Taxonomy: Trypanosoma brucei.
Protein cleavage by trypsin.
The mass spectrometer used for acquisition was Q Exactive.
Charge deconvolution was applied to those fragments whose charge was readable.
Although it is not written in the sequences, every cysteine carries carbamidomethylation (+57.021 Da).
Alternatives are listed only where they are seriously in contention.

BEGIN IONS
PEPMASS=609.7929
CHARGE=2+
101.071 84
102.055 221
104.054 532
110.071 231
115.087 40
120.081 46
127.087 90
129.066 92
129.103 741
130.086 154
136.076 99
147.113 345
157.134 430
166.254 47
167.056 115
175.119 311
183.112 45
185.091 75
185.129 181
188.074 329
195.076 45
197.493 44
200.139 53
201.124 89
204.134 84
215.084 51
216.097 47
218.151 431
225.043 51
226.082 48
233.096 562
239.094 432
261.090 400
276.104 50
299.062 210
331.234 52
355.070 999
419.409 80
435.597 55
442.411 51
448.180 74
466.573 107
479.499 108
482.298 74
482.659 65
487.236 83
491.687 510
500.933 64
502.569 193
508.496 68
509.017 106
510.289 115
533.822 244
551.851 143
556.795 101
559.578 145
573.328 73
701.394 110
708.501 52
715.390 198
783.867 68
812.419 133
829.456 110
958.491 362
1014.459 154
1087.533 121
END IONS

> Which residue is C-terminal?
Residue: lysine (K).

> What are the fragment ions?
  101.071 imm. Q
  102.055 imm. E
  104.054 imm. M
  129.103 y1-H2O
  130.086 y1-NH3
  147.113 y1
  200.139 y2-H2O
  201.124 y2-NH3
  218.151 y2
  233.096 a2
  261.090 b2
  331.234 y3
  573.328 y5
  701.394 y6
  812.419 y7-NH3
  829.456 y7
  958.491 y8
  1087.533 y9

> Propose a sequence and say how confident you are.
MEEQQNQIAK, 0.99

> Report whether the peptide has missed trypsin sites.
There are none.

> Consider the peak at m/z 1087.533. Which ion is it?
m/z 1087.533 is y9: the last 9 residues (EEQQNQIAK), charge 1+.